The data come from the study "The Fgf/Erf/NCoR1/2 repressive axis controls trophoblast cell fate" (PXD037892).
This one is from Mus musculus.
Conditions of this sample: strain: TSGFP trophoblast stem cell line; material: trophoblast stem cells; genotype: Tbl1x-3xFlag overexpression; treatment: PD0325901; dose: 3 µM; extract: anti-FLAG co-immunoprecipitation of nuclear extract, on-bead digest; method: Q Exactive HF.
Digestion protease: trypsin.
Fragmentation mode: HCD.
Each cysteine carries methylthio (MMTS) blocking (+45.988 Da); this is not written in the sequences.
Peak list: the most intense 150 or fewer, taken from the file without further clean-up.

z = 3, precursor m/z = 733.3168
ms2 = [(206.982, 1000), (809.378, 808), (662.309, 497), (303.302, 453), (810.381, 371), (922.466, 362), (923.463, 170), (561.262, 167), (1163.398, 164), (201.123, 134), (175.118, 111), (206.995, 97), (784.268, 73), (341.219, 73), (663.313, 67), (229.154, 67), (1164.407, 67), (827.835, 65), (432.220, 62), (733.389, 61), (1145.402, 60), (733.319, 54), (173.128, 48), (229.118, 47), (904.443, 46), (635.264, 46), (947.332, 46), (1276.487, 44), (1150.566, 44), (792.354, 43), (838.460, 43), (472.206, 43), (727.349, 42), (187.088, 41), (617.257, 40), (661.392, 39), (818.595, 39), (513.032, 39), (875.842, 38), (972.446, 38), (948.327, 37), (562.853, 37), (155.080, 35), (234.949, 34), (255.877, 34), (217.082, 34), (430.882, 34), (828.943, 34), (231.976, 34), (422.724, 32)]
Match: YDQDLCYTDILFTEQER
Estimated probability: 99%
Mods: only the fixed ones | Formula: C95H140N22O34S2 | Calculated mass: 2196.9344 Da | Cleavages seen: 11 of 16 | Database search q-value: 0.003 | Source protein: 116 kDa U5 small nuclear ribonucleoprotein component (Eftud2, O08810) | Protein positions: 160-176 | Protein's organism: Mus musculus
Peak assignments: 175.118 y1 | 432.220 y3 | 561.262 y4 | 662.309 y5 | 809.378 y6 | 922.466 y7 | 1150.566 y9 | 635.264 b5 | 784.268 b6 | 947.332 b7 | 1163.398 b9 | 1276.487 b10 | 792.354 y6-NH3 | 904.443 y7-H2O | 617.257 b5-H2O | 1145.402 b9-H2O | 733.319 parent+++ | 201.123 internal DL-CO | 217.082 internal TD | 229.118 internal DL | 472.206 internal DQDL | 663.313 y5 13C | 810.381 y6 13C | 923.463 y7 13C | 948.327 b7 13C | 1164.407 b9 13C